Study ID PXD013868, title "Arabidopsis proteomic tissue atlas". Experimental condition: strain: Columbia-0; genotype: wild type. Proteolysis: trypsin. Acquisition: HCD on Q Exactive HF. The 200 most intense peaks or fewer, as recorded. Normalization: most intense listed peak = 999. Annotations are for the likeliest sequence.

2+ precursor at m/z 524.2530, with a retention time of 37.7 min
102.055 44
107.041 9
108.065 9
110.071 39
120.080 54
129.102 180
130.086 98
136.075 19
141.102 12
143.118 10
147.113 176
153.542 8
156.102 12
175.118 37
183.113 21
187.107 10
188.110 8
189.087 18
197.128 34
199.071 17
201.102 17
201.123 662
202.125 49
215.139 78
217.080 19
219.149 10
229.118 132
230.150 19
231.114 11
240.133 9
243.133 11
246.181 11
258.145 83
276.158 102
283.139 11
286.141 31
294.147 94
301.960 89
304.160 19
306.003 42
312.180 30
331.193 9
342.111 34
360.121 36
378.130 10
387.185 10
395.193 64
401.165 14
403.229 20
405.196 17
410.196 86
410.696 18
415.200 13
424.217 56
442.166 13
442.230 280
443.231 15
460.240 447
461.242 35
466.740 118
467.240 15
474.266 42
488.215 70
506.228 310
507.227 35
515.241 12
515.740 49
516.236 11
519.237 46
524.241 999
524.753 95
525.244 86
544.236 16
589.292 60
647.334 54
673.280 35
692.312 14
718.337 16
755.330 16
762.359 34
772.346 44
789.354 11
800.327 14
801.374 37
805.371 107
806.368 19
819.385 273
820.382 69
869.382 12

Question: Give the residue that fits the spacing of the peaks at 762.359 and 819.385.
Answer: Delta = 57.026; match: glycine (G) (residue mass 57.021).

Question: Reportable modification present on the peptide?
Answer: None.

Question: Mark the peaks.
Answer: imm(E) at 102.06 | y1-H2O at 129.10 | y1-NH3 at 130.09 | y1 at 147.11 | a2 at 201.12 | a2 isotope at 202.13 | b2 at 229.12 | a3 at 258.15 | y2 at 276.16 | b3 at 286.14 | y3-H2O at 387.19 | b4 at 401.17 | y3 at 405.20 | y7++ at 410.20 | y7++ isotope at 410.70 | y8++ at 466.74 | y8++ isotope at 467.24 | precursor-H2O++ at 515.24 | precursor-NH3++ at 515.74 | y4 at 519.24 | y5 at 647.33 | b7-NH3 at 755.33 | y6 at 762.36 | b7 at 772.35 | y7-H2O at 801.37 | y7 at 819.39 | y7 isotope at 820.38

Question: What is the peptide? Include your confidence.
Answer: DLGDKNEEK
Estimated confidence: secure, 99%